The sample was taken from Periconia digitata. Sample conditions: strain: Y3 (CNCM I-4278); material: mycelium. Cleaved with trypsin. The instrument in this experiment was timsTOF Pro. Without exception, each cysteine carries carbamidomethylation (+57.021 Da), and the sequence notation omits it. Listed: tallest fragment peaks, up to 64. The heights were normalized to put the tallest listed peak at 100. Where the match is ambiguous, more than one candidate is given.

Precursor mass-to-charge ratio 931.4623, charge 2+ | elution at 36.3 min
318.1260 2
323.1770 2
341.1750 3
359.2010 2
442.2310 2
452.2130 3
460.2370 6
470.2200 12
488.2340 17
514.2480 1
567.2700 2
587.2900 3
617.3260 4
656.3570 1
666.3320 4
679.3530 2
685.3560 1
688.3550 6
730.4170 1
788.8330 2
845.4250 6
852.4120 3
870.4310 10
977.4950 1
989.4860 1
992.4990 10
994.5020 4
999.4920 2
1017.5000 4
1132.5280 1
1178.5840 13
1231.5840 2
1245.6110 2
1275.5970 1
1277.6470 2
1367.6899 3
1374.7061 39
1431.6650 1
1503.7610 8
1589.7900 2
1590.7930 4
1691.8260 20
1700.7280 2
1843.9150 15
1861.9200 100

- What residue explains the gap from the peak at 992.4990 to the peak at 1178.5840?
  The spacing of 186.0850 matches tryptophan (W), whose residue mass is 186.0793.

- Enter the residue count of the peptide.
  Its length is 17 residues.

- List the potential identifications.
  AVTSEPVWFDLEGGVQK
ID confidence: 99%

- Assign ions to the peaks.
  [(617.3260, "y6"), (730.4170, "y7"), (845.4250, "y8"), (992.4990, "y9"), (1178.5840, "y10"), (1277.6470, "y11"), (1374.7061, "y12"), (1503.7610, "y13"), (1590.7930, "y14"), (1691.8260, "y15"), (488.2340, "b5"), (870.4310, "b8"), (1017.5000, "b9"), (1132.5280, "b10"), (1245.6110, "b11"), (1431.6650, "b13"), (679.3530, "y12-NH3 2+"), (470.2200, "b5-H2O"), (567.2700, "b6-H2O"), (852.4120, "b8-H2O"), (999.4920, "b9-H2O"), (460.2370, "a5"), (1861.9200, "precursor"), (318.1260, "int(TSE)")]

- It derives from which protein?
  Cyanide hydratase (PDIGIT_LOCUS6106, A0A9W4UBP4), residues 10 to 26.

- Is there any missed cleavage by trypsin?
  None.

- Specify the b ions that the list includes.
  b5, b8, b9, b10, b11 and b13.